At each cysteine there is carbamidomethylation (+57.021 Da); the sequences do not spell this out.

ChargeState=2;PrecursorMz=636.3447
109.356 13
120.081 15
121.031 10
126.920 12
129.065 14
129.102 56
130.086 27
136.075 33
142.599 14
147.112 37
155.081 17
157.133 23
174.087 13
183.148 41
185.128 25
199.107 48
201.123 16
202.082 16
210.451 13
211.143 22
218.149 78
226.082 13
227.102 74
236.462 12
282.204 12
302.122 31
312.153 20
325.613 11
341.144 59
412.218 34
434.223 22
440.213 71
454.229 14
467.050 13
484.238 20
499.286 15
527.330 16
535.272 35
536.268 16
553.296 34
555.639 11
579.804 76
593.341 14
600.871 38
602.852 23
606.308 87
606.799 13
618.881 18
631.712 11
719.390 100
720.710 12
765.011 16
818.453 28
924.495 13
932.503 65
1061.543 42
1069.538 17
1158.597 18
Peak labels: 129.102: y1-H2O, 130.086: y1-NH3, 147.112: y1, 157.133: int IA-CO, 183.148: a2, 185.128: int IA, 199.107: int PE-CO, 201.123: y2-NH3, 211.143: b2, 218.149: y2, 227.102: int PE, 341.144: int PEN, 434.223: y4, 440.213: int PENV, 454.229: b4, 535.272: y5, 536.268: b5-NH3, 553.296: b5, 579.804: y11²⁺, 606.308: y6, 719.390: y7, 818.453: y8, 932.503: y9, 1061.543: y10, 1158.597: y11
Putative peptide: LPENVIATTDAK (confidence 0.99)
Modified residues: none | Chemical formula: C55H94N14O20 | Calculated mass: 1270.6769 Da | Intensity explained: 67% | Backbone bonds with an ion: 10 of 11 | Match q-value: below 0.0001 | Measured neutral mass: 1270.675 Da

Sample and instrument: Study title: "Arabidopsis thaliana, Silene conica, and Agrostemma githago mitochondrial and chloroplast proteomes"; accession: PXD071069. Sample conditions: organism: Arabidopsis thaliana; strain: Col-0; material: purified chloroplasts from rosette leaves; time: about 9 weeks after sowing; medium: potting mix, short day (10 h light); extract: PreOmics iST lysis, S-trap tryptic digest. Peptides were produced with trypsin as the protease. Fragment spectra were generated by HCD and measured on Q Exactive HF.